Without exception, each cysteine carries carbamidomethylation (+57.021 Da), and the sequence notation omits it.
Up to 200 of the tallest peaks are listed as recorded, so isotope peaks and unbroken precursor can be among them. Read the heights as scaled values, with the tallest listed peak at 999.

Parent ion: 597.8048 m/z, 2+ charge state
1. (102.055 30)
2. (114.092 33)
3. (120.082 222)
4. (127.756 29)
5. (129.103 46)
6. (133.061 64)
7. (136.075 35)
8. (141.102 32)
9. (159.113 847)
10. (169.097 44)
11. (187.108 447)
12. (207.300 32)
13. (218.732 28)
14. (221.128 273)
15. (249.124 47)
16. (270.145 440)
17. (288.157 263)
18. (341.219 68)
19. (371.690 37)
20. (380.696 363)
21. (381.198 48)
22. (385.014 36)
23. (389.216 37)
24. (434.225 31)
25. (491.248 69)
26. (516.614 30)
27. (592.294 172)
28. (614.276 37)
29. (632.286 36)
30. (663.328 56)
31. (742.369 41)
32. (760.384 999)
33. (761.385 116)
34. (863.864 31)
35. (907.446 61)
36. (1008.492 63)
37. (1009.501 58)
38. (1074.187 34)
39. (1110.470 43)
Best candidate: SVTFPATGGTEK, 99%
Calculated monoisotopic mass: 1193.5928 Da; Mass error: +1.9 ppm; Backbone bonds with an ion: 7 of 11; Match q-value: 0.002; Specificity: one end was not made by the enzyme; Order taken from the database: S1-V2, G9-K12
Fragment assignments: 434.225 (y(4)); 491.248 (y(5) +G); 592.294 (y(6) +T); 663.328 (y(7) +A); 760.384 (y(8) +P); 380.696 (y(8)++); 907.446 (y(9) +F); 1008.492 (y(10) +T); 187.108 (b(2) +SV); 288.157 (b(3) +T); 129.103 (y(1)-H2O); 742.369 (y(8)-H2O); 371.690 (y(8)-H2O++); 169.097 (b(2)-H2O); 270.145 (b(3)-H2O); 159.113 (a(2)); 221.128 (TF-CO internal); 249.124 (TF internal); 102.055 (immonium E); 120.082 (immonium F); 381.198 (y(8)++ isotope); 761.385 (y(8) isotope); 1009.501 (y(10) isotope)

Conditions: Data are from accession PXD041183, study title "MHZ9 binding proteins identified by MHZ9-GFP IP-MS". The analysed material came from Oryza sativa. Recorded for this sample: material: etiolated seedlings; treatment: ethylene; dose: 10 μL/L; time: 8 h ethylene, 2-day-old seedlings; extract: GFP-Trap immunoprecipitation. Proteolysis: trypsin. The instrument used was Q Exactive.